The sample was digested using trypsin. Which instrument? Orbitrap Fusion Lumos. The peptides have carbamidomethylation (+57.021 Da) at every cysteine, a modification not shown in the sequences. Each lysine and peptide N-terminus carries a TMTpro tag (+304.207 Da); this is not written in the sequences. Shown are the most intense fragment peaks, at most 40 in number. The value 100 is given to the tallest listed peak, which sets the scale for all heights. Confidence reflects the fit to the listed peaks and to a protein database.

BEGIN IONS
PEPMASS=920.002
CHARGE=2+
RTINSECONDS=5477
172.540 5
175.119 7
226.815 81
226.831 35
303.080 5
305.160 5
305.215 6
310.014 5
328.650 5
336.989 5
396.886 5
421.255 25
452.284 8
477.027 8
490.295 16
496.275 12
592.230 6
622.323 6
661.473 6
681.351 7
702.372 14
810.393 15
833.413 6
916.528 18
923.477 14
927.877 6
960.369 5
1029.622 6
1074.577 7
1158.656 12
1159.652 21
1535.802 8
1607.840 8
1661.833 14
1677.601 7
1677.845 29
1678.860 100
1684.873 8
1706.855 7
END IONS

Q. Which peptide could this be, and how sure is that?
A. FNDEIPAIVDVFR (confidence 99%)

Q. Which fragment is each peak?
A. {"y1": 175.119, "y2-NH3": 305.160, "whole tag": 305.215, "y3": 421.255, "b1": 452.284, "int PAIVD": 496.275, "b3": 681.351, "b4": 810.393, "y8": 916.528, "b5": 923.477, "y9": 1029.622, "y10": 1158.656}

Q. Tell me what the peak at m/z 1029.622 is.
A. m/z 1029.622 is y9: the last 9 residues (IPAIVDVFR), charge 1+.

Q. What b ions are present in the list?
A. b1, b3, b4 and b5.